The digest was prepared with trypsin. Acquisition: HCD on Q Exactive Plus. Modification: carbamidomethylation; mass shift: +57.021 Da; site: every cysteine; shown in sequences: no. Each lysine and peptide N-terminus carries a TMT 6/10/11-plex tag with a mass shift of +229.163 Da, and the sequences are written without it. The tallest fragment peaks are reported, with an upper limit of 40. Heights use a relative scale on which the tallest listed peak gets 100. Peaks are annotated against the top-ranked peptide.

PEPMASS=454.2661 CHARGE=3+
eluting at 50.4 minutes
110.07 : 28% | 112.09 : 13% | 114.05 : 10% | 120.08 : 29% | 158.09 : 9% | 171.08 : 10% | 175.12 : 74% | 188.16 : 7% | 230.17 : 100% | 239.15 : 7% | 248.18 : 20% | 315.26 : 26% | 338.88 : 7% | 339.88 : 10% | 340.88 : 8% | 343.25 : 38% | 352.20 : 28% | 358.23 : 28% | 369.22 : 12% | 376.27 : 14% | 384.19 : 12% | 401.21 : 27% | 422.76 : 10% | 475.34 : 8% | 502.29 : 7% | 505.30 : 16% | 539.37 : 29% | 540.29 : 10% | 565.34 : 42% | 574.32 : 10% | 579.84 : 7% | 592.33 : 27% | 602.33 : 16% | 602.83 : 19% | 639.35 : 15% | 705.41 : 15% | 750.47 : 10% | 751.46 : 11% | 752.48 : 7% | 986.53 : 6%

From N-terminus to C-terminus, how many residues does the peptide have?
A total of 9 residues.

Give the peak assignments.
cleaved tag 230.17 | y1 175.12 | F immonium 120.08 | b1 358.23 | y3 401.21 | b3 592.33 | b2 505.30 | y5-NH3 639.35 | b4 705.41 | R-NH3 immonium 112.09 | y3-NH3 384.19 | y4-NH3 540.29 | b3-H2O 574.32 | y1-NH3 158.09 | y8²⁺ 502.29 | y8-NH3 986.53

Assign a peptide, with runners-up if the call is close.
QFSLVRPER, probability 99%

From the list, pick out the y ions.
y1, y3 and y8.

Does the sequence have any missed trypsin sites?
None.